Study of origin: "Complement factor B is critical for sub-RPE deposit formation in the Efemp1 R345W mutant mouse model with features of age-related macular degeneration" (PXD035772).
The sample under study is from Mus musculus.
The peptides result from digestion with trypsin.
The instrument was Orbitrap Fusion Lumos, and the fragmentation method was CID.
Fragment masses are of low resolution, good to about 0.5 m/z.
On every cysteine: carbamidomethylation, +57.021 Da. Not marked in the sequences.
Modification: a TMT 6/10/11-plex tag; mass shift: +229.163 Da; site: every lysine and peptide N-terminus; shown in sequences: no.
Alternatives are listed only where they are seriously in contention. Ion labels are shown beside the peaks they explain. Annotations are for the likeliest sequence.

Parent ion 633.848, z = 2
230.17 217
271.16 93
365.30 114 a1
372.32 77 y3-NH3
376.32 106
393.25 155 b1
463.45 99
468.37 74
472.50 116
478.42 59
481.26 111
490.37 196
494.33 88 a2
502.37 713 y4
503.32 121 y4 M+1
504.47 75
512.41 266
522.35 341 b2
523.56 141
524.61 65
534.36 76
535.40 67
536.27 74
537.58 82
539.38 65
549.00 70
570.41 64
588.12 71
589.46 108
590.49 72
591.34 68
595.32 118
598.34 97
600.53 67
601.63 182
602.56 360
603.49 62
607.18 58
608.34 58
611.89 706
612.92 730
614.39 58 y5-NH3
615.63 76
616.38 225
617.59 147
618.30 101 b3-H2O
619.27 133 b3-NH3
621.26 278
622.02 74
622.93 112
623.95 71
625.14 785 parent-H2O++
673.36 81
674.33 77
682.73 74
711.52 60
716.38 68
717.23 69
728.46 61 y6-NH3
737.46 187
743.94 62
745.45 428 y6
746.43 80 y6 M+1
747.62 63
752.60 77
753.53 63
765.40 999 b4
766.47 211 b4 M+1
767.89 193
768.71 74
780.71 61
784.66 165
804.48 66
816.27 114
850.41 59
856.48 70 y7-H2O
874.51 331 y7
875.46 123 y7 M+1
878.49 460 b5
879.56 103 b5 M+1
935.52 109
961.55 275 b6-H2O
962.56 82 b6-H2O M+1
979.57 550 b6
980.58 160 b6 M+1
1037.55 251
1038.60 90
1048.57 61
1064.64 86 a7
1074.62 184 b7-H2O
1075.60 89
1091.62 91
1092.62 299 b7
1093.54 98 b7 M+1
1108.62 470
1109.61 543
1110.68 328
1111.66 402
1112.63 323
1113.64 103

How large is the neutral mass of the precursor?
1265.681 Da. Working: subtract the proton mass 1.00728 from the m/z, then multiply by 2.

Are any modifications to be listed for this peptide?
Modifications to report: none.

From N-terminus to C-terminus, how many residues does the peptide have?
Residue count: 8.

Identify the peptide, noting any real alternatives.
YENELTLR
Certainty: 98%

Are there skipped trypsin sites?
None were missed.